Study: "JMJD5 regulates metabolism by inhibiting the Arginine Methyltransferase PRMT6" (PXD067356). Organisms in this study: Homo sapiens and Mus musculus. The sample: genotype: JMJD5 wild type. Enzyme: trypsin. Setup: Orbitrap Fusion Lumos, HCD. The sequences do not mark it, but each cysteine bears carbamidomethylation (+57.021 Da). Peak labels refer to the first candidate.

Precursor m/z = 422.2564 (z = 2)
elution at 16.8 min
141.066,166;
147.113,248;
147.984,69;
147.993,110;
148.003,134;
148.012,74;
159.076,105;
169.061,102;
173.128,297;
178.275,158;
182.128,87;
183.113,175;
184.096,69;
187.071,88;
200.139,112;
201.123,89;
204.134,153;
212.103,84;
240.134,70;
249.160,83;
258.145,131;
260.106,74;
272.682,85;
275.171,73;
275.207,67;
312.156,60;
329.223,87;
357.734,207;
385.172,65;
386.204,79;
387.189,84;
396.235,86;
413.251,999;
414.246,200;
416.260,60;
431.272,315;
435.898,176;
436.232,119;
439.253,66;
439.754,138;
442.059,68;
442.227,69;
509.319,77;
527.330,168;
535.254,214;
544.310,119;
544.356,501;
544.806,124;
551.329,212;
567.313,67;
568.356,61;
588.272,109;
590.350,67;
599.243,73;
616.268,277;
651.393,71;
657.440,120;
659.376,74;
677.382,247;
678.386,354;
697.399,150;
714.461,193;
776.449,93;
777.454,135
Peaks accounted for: 147.113 (y_1) | 275.171 (y_2) | 431.272 (y_3) | 544.356 (y_4) | 272.682 (y_4++) | 657.440 (y_5) | 329.223 (y_5++) | 714.461 (y_6) | 357.734 (y_6++) | 187.071 (b_2) | 697.399 (b_6) | 258.145 (y_2-NH3) | 414.246 (y_3-NH3) | 527.330 (y_4-NH3) | 169.061 (b_2-H2O) | 551.329 (b_5-H2O) | 159.076 (a_2) | 413.251 (parent-H2O++)
Proposed peptide: EGLLRQK [0.99]
Modifications: none | Calculated mass: 842.4974 Da | Precursor error: +1.0 ppm | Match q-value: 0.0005 | Measured neutral mass: 842.498 Da